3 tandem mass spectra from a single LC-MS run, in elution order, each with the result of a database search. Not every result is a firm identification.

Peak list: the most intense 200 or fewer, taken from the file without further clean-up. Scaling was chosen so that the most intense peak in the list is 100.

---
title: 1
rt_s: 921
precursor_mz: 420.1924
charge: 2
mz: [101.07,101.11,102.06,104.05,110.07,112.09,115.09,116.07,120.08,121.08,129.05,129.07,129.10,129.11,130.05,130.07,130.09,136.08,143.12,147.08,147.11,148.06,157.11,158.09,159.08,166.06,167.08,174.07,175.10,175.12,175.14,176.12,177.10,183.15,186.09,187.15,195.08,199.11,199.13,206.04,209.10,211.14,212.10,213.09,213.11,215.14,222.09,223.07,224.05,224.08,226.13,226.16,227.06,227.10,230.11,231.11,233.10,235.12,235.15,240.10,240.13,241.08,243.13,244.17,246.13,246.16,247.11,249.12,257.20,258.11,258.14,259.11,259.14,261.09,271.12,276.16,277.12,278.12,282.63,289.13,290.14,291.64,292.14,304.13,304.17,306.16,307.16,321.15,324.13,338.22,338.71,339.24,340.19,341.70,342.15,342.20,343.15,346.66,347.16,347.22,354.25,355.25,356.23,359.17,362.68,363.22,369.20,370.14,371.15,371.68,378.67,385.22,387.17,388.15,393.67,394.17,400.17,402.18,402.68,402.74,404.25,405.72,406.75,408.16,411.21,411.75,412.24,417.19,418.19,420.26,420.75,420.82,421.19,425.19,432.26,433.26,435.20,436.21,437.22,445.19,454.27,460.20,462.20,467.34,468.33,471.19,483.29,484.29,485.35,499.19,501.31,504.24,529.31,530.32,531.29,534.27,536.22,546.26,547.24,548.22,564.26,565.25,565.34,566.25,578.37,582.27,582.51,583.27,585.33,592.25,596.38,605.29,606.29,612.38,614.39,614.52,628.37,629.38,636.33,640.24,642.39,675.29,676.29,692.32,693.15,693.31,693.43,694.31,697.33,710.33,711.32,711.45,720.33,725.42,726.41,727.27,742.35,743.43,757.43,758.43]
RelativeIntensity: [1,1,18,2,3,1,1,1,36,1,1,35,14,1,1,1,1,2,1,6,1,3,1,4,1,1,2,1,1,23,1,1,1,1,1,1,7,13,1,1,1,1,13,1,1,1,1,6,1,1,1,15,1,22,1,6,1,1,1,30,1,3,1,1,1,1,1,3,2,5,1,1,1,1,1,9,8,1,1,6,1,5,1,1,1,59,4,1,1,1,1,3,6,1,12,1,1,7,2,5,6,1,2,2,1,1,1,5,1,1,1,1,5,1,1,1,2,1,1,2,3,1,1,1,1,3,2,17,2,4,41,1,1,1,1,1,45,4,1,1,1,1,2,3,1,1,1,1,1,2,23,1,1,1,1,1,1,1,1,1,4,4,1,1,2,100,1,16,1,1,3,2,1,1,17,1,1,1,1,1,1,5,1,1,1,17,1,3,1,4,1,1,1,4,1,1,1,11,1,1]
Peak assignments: nothing assigned
Possible sequences: no reliable match

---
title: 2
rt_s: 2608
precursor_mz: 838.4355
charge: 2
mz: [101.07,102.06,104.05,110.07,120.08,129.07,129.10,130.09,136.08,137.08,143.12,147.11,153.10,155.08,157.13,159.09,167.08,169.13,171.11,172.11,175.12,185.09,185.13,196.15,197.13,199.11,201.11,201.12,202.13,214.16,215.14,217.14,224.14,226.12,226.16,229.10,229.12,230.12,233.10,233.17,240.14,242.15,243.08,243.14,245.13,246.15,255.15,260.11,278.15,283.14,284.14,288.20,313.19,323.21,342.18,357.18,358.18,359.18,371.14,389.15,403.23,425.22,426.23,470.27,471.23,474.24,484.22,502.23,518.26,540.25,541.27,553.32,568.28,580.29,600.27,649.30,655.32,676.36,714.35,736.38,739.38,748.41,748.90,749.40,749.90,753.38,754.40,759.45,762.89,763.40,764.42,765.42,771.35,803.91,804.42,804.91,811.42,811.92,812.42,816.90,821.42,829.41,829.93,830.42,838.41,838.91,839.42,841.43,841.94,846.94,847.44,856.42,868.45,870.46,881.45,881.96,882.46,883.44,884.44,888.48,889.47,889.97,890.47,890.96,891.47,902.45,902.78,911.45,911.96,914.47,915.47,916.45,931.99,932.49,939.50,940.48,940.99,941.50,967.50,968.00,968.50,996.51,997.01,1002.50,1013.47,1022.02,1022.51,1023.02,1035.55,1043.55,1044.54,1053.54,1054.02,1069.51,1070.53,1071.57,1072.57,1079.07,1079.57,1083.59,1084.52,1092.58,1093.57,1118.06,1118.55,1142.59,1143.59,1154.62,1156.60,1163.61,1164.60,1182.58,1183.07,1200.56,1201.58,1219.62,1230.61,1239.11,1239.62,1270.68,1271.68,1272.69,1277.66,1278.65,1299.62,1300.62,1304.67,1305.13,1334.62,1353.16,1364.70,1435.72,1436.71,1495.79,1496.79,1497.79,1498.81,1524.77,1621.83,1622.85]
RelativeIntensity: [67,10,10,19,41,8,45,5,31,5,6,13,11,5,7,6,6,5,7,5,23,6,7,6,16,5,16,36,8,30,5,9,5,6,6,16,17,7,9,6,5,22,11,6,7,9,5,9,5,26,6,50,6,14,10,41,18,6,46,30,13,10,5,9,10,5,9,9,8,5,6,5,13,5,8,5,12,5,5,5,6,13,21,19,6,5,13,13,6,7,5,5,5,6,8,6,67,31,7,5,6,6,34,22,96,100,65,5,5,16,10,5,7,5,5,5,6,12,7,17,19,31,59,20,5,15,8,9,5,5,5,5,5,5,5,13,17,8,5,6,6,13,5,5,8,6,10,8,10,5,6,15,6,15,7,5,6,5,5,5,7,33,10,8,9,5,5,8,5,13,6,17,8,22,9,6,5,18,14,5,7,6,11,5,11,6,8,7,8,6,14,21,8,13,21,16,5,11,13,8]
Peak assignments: nothing assigned
Possible sequences: no peptide assigned
Seems to contain ions of: QIASNAGFEGSIVVER (2+, m/z 838.93): y1 175.12, b2 242.15, b3 313.19, y3 403.23, y8 888.48, y9 1035.55, y11 1163.61, y14 1435.72

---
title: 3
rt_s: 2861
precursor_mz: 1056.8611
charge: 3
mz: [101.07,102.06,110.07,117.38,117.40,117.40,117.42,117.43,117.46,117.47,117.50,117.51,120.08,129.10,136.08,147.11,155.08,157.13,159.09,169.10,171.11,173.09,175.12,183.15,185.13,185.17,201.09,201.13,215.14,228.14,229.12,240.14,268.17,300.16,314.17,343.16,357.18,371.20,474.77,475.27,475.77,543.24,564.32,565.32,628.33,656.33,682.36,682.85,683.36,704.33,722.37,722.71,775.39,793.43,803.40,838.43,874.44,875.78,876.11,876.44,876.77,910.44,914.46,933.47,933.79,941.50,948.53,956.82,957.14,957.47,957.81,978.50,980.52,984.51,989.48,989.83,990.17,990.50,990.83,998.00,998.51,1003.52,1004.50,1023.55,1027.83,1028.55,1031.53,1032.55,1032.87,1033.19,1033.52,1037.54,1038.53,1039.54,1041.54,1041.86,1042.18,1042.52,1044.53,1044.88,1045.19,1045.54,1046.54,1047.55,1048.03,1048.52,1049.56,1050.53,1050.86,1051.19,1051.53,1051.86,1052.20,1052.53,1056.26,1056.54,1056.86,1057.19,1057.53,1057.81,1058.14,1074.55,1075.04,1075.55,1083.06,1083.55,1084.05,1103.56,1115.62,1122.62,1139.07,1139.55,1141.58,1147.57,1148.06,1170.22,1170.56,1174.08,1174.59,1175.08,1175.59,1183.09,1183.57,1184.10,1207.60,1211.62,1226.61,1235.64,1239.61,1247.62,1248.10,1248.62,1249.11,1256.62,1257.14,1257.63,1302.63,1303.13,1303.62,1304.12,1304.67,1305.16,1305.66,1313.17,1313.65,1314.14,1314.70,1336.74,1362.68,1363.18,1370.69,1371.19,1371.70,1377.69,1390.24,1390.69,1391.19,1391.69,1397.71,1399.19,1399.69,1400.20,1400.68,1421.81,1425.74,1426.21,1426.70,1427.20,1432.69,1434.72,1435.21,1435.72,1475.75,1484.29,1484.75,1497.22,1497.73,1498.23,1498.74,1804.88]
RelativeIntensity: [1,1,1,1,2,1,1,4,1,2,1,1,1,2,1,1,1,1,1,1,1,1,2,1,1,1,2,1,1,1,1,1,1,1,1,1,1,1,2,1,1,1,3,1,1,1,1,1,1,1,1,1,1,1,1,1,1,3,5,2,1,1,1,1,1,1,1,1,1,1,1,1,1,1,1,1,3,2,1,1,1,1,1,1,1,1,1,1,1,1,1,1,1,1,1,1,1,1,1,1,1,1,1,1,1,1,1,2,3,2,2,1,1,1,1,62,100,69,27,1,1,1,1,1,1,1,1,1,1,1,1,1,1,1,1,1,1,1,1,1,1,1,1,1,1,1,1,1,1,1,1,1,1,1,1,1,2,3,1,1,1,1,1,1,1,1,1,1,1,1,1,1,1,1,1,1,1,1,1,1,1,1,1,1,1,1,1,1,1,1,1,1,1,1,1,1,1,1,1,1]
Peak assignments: nothing assigned
Possible sequences: unassigned

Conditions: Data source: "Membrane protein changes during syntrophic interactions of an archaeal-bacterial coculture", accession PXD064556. The study's record names Nitratidesulfovibrio vulgaris str. Hildenborough and Methanococcus maripaludis S2. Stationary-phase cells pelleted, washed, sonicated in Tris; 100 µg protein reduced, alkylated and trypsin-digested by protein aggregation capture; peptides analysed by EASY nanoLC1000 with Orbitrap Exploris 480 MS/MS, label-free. Sample details: material: whole cells; medium: CCMA medium, anaerobic, 37 °C; time: stationary phase. The peptides result from digestion with trypsin. Tandem mass spectra were obtained on Orbitrap Exploris 480 by means of HCD fragmentation.